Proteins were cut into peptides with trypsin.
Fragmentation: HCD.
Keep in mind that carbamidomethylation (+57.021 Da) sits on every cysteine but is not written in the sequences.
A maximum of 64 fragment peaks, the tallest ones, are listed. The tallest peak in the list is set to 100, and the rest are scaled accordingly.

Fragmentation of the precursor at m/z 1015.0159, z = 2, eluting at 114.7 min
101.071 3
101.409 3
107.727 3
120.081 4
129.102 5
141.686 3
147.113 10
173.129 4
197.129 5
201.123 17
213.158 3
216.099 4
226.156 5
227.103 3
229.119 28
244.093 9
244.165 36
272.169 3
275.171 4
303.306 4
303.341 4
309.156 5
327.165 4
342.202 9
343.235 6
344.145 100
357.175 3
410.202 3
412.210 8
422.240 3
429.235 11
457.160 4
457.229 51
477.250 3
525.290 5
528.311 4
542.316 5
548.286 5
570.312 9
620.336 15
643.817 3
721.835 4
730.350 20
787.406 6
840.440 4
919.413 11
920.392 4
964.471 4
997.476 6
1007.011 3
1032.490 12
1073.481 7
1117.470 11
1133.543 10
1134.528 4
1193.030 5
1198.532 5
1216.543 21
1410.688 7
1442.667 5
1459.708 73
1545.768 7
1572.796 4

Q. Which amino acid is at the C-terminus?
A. K (lysine).

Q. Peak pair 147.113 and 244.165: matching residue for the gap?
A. The gap is 97.052, which matches proline (P), residue mass 97.053.

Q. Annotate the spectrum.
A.
- 101.07: Imm-Q
- 129.10: y1-H2O
- 147.11: y1
- 197.13: VP internal
- 201.12: a2
- 226.16: y2-H2O
- 229.12: b2
- 244.17: y2
- 309.16: PTQ-H2O internal
- 327.17: PTQ internal
- 342.20: LDL internal
- 343.24: y3
- 344.15: b3
- 429.24: a4
- 457.23: b4
- 528.31: y6
- 542.32: a5
- 570.31: b5
- 721.84: y14-NH3++
- 730.35: y14++
- 919.41: y9
- 1032.49: y10
- 1133.54: y11
- 1442.67: y14-NH3
- 1459.71: y14
- 1572.80: y15

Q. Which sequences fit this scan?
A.
  DLDLLPTQTLCCAGGAVPK - 0.90

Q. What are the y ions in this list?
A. y1, y2, y3, y6, y9, y10, y11, y14 and y15.

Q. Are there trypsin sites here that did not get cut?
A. It has none.

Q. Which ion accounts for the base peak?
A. The peak at m/z 344.145 is the ion b3, which here means the first 3 residues (DLD), charge 1+.